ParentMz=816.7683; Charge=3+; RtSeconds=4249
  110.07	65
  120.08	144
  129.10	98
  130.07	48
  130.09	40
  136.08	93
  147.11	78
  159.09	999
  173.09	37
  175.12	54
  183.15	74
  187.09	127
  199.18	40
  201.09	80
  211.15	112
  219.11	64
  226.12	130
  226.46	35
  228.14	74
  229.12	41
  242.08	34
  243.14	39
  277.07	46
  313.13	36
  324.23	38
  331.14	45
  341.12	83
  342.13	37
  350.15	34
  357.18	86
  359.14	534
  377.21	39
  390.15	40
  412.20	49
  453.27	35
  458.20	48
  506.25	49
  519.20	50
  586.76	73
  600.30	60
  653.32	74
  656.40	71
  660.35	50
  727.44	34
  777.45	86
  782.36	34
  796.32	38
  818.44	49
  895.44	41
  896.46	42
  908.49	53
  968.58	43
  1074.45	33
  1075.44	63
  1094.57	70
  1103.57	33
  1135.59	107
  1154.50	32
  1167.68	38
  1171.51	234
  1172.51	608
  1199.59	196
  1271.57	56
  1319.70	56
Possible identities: {"LNEVDIIEPLIPSIM[Oxidation]SNLEHR": "60%"}
Observed mass: 2447.283 Da
Peak annotations:
175.12	y1
1199.59	y10
600.30	y10(2+)
228.14	b2
357.18	b3
1135.59	y10-CH4SO
110.07	H immonium
Further peaks fit a co-eluting peptide: FAMLGAAGAIAPEILGK/2 at m/z 815.46, with y1 147.11, b2 219.11, b3 350.15, y6 656.40, y7 727.44, y10 968.58, y13 1167.68

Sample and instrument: The enzyme used for digestion was trypsin. Fragmentation was carried out by HCD.